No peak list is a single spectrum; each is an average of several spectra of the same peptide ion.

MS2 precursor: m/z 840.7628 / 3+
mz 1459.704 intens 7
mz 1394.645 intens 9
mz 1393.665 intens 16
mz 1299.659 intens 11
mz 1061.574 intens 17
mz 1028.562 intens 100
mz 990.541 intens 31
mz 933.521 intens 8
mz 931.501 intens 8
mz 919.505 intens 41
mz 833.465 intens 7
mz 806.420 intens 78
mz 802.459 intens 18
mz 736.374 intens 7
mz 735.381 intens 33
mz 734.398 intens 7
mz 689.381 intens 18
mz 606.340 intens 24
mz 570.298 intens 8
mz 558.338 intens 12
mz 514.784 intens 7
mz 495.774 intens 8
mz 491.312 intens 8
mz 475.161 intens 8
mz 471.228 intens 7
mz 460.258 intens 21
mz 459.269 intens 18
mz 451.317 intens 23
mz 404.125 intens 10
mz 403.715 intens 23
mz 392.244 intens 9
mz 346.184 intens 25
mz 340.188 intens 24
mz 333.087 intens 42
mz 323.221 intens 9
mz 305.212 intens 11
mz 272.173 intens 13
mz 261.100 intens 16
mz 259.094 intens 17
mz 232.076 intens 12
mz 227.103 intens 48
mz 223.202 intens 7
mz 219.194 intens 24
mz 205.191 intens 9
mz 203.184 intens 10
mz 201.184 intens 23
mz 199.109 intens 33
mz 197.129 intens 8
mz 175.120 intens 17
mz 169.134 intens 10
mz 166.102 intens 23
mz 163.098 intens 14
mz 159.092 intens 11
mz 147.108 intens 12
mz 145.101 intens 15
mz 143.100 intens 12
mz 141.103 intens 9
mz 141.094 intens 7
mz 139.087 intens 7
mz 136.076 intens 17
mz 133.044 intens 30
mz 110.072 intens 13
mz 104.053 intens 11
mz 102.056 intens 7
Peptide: [iTRAQ8plex]-SVDEAIAAC[Carbamidomethyl]GDVPEIMVIGGGR
How sure: firm
Chemical formula: C99[13C]7H178N29[15N]O36S2 | Calculated monoisotopic mass: 2519.2667 Da | Explained intensity: 67% | Taxon: Escherichia coli
Marked peaks: [(102.06, "imm E"), (104.05, "imm M"), (133.04, "imm C(cam)"), (169.13, "int. VP-CO"), (175.12, "y1"), (197.13, "int. VP"), (199.11, "int. PE-CO"), (227.10, "int. PE"), (232.08, "int. AC[Carbamidomethyl]"), (305.21, "tag ion"), (333.09, "int. C[Carbamidomethyl]GD"), (340.19, "int. PEI"), (346.18, "y4"), (392.24, "b1"), (404.13, "int. AC[Carbamidomethyl]GD"), (459.27, "y5"), (471.23, "int. PEIM"), (491.31, "b2"), (514.78, "y10 2+"), (558.34, "y6"), (570.30, "int. PEIMV"), (606.34, "b3"), (689.38, "y7"), (735.38, "b4"), (736.37, "b4 isotope"), (802.46, "y8"), (806.42, "b5"), (919.51, "b6"), (931.50, "y9"), (990.54, "b7"), (1028.56, "y10"), (1061.57, "b8"), (1299.66, "y13"), (1393.67, "b11"), (1459.70, "y14")]

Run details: Sample species: Escherichia coli. Fragmentation method: HCD.